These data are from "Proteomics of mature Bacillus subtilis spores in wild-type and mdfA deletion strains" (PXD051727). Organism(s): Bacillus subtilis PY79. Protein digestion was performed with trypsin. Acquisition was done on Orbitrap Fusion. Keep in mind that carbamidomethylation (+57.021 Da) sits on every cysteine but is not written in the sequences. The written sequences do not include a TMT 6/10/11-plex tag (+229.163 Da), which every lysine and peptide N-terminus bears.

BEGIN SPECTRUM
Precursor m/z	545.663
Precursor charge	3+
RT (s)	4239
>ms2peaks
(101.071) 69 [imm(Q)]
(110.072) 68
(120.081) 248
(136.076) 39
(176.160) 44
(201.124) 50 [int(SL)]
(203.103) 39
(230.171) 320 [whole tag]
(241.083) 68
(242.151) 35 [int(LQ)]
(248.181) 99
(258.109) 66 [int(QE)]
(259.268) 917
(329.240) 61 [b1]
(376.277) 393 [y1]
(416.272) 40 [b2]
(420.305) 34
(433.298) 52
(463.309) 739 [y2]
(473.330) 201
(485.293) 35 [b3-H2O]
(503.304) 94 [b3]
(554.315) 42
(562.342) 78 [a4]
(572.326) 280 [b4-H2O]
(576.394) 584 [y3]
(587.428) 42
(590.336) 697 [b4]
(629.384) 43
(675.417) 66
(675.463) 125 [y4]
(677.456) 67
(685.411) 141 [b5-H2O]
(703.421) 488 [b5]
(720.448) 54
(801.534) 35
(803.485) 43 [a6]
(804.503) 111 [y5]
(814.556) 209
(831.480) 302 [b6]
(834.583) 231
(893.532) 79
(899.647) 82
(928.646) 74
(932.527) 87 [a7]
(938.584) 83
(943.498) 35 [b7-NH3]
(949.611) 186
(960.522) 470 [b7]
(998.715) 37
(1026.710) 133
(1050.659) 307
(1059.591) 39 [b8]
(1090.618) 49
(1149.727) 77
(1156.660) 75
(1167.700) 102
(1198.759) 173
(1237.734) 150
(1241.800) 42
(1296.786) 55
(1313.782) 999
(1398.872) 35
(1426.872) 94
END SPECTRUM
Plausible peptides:
  VSSSLQEVLSK, probability 99%
Mods: only the fixed ones
Calculated monoisotopic mass: 1633.9656 Da
Bond coverage: 10 of 10
Protein: Uncharacterized protein YaaN (yaaN, P37535)
Residues: 130-140
Order taken from the database: none